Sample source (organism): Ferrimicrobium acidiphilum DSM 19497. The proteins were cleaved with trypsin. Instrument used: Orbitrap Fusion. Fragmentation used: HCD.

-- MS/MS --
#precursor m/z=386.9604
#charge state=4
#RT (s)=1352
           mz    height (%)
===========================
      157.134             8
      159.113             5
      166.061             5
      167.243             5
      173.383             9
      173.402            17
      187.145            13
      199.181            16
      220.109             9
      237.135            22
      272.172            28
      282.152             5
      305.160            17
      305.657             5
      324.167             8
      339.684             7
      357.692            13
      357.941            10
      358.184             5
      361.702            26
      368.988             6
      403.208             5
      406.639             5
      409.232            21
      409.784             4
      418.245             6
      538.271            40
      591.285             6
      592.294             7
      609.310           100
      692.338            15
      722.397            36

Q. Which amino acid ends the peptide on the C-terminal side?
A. That is arginine (R).

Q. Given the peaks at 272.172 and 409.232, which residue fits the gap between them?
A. Measured gap 137.060 versus residue mass 137.059: a match to histidine (H).

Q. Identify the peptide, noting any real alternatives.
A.
- VHSVDATIIAEHPR, 99%

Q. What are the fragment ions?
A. 272.172 (y_2) | 409.232 (y_3) | 305.160 (y_5^2) | 722.397 (y_6) | 361.702 (y_6^2) | 418.245 (y_7^2) | 237.135 (b_2) | 324.167 (b_3) | 591.285 (b_6-H2O) | 692.338 (b_7-H2O)

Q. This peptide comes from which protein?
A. 2-C-methyl-D-erythritol 2,4-cyclodiphosphate synthase (ispDF, A0A0D8FUN2), residues 298 to 311.

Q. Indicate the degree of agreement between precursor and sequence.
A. Calculation gives m/z 386.9599, hence an error of +1.2 ppm.

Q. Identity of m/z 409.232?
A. mz=409.232; ion=y_3; description=the last 3 residues (HPR), charge 1+